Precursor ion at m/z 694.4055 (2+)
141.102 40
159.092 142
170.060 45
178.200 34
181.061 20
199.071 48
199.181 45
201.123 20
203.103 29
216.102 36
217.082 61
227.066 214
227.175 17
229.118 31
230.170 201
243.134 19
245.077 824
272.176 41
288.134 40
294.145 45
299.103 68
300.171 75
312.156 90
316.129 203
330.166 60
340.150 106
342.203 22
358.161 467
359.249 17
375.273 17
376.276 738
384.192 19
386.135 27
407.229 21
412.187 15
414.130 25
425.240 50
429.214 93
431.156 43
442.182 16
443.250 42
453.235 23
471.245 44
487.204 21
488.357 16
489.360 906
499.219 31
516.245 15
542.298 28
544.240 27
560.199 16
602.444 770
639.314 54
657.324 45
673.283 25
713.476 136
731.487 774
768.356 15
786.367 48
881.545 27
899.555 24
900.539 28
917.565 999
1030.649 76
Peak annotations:
imm. W: 159.092
internal LI-CO: 199.181
internal DL-CO: 201.123
a2: 217.082
b2-H2O: 227.066
internal LI: 227.175
internal DL: 229.118
whole tag: 230.170
internal EI: 243.134
b2: 245.077
internal IW-CO: 272.176
internal WE-CO: 288.134
internal IW: 300.171
internal WE: 316.129
a3: 330.166
b3-H2O: 340.150
internal DLI: 342.203
b3: 358.161
y1-NH3: 359.249
y1: 376.276
internal IWE: 429.214
a4: 443.250
b4-H2O: 453.235
b4: 471.245
y2: 489.360
internal LIWE: 542.298
y3: 602.444
b5-H2O: 639.314
b5: 657.324
y4-H2O: 713.476
y4: 731.487
b6-H2O: 768.356
b6: 786.367
y5-H2O: 899.555
y5-NH3: 900.539
y5: 917.565
y6: 1030.649
Interpretation: EDLIWEILK(+229.16)
Reliability: 0.99
Chemical formula: C63[13C]4H107N12[15N]O18; Calculated mass: 1386.7962 Da; Intensity explained: 90%; Protein: Serotransferrin (Tf, Q921I1); Protein positions: 279-287; Organism: Mus musculus; Precursor neutral mass: 1386.796 Da; Order not fixed by the main ion series: E1-D2

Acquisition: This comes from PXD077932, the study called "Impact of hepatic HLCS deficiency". Species: Mus musculus. Protease: trypsin. Acquisition: HCD on Orbitrap Fusion Lumos.